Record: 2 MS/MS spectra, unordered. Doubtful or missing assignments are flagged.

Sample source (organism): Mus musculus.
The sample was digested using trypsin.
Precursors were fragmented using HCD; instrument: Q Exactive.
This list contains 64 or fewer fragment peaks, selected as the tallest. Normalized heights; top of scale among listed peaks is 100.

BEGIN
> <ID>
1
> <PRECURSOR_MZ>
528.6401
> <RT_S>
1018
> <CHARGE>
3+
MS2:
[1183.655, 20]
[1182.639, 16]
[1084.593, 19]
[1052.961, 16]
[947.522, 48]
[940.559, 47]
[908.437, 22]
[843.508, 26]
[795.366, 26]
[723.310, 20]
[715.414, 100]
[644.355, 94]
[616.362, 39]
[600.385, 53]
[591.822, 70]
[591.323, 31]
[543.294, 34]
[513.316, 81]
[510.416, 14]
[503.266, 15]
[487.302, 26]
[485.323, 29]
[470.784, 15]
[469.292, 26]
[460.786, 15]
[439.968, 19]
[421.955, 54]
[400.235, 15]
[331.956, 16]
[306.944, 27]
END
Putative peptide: [Carbamyl]-RVTIMPKDIQLAR - 80%
Peak annotations: 400.235 is b_3; 469.292 is y_4-H2O; 470.784 is y_8²⁺; 485.323 is a_4; 487.302 is y_4; 513.316 is b_4; 600.385 is y_5; 616.362 is a_5; 644.355 is b_5; 715.414 is y_6; 843.508 is y_7; 940.559 is y_8

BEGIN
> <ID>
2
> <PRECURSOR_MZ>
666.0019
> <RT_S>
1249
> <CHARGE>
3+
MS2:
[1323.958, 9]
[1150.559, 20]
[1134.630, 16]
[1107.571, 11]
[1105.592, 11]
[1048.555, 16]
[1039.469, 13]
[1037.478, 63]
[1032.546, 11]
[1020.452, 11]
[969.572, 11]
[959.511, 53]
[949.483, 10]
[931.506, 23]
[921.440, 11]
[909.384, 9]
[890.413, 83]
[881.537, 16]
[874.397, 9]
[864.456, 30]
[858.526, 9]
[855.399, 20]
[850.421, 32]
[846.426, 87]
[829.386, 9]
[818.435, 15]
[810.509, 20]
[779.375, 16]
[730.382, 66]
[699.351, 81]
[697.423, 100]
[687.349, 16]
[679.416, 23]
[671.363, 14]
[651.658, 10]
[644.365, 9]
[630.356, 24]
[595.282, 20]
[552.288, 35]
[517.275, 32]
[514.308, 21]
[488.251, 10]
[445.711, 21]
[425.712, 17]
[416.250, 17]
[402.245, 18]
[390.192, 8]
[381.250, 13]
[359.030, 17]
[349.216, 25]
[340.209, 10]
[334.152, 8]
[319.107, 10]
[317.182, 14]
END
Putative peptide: [Carbamyl]-RPPSAFFLFC[Carbamidomethyl]SENRPK - 75%
Peak annotations: 445.711 is y_7²⁺; 514.308 is y_4; 552.288 is b_5; 671.363 is a_6; 699.351 is b_6; 730.382 is y_6; 818.435 is a_7; 829.386 is b_7-NH3; 846.426 is b_7; 850.421 is y_14²⁺; 890.413 is y_7; 959.511 is b_8; 1020.452 is y_8-NH3; 1037.478 is y_8; 1150.559 is y_9